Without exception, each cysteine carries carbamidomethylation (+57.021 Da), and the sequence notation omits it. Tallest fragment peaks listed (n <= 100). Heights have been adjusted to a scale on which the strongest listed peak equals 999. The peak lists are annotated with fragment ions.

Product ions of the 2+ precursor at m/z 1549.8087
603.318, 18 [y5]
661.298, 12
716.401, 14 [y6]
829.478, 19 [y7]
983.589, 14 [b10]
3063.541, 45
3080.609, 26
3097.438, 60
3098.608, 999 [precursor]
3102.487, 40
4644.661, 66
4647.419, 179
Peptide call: EGSASIVILLTDGDPTSGVTNLELIQSNVR [tentative, 60%]

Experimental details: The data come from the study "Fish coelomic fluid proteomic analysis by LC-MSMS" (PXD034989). Proteolysis was carried out with trypsin. These spectra were measured on timsTOF Pro.